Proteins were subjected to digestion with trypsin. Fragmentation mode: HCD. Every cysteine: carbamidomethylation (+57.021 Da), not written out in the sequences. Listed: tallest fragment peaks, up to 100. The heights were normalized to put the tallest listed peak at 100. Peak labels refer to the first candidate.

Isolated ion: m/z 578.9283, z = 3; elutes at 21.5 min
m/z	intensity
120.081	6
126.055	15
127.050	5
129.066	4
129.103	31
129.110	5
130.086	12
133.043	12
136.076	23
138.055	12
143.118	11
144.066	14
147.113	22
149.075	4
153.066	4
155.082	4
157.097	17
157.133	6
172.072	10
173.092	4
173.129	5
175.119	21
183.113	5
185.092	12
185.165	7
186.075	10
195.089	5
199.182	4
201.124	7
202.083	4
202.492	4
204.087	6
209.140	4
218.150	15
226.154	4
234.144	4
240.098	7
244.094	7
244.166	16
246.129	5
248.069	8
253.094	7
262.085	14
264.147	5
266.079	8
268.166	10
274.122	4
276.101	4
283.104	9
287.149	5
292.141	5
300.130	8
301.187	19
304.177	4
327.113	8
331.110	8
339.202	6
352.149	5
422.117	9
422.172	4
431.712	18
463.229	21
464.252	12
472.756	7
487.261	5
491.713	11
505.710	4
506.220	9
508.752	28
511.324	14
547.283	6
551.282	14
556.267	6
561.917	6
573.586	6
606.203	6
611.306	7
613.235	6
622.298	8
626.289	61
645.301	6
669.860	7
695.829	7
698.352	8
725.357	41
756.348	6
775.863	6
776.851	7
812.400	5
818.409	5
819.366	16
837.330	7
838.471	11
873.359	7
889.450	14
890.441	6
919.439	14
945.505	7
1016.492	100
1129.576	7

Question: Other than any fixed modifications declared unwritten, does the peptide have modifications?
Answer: None.

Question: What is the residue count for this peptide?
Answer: It contains 15 residues.

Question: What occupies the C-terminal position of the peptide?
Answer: Arginine [R].

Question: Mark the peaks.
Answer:
* 175.119 = y1+ +R
* 463.229 = y4+ +SNS
* 626.289 = y5+ +Y
* 725.357 = y6+ +V
* 431.712 = y7++ +H
* 919.439 = y8+ +G
* 1016.492 = y9+ +P
* 508.752 = y9++
* 1129.576 = y10+ +L
* 645.301 = y11++ +C
* 695.829 = y12++ +T
* 819.366 = y14++ +SC
* 185.092 = b2+ +PS
* 606.203 = b5+ +CTC
* 873.359 = b8+ +LPG
* 505.710 = b9++ +H
* 327.113 = b3-H2O+
* 157.097 = a2+
* 268.166 = int LPG
* 292.141 = int PGH
* 422.117 = int CTC
* 133.043 = Imm-C(cam)
* 136.076 = Imm-Y

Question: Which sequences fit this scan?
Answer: PSCTCLPGHVYSNSR
Est. probability: 0.99
Close rivals: none found